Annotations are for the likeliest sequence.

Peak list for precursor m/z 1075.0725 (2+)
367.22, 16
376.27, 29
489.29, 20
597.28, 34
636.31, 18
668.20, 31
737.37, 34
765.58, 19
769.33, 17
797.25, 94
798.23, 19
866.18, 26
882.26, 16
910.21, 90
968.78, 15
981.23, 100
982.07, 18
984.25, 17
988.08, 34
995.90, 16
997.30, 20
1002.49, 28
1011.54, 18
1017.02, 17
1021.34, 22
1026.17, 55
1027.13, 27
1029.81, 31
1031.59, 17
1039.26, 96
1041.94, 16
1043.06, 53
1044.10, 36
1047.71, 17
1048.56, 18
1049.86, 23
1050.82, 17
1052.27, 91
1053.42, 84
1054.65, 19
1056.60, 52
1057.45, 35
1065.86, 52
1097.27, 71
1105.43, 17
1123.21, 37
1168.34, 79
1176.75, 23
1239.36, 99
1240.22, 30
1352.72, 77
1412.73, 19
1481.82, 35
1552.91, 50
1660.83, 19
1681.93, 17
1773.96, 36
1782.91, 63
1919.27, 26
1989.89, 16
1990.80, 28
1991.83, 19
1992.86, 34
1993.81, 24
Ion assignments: 376.27 y1, 489.29 y2, 636.31 y3, 737.37 y4, 866.18 y5, 1026.17 y6, 1097.27 y7, 1168.34 y8, 1239.36 y9, 1352.72 y10, 1481.82 y11, 1552.91 y12, 1782.91 y14, 367.22 b1, 597.28 b3, 668.20 b4, 797.25 b5, 910.21 b6, 981.23 b7, 1052.27 b8, 1123.21 b9, 1660.83 b13, 1105.43 b9-H2O, 769.33 a5, 882.26 a6, 1065.86 prec-H2O++, 798.23 b5 13C, 982.07 b7 13C, 1027.13 y6 13C, 1240.22 y9 13C
Sequence: (+229.16)-HTEAEIAAAC(+57.02)ETFLK(+229.16) (confident, 99%)
Chemical formula: C89[13C]8H155N21[15N]2O29S; Error: +0.6 ppm; Backbone bonds with an ion: 13 of 14; Protein: Alpha-ketoglutarate-dependent dioxygenase FTO (FTO, Q9C0B1); Position in protein: 127-141; Measured neutral mass: 2148.130 Da; Order not fixed by the main ion series: T2-E3

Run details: The biological material was derived from Homo sapiens. Experimental condition: run type: fraction series; material: hiPSC-derived pancreatic endocrine cells and adult pancreatic islets (mixed in TMT pool); extract: basic pH reversed-phase peptide fraction. Proteins were proteolysed with trypsin. Instrument = Orbitrap Fusion; fragmentation = CID. Expect fragment mass errors of up to 0.5 m/z.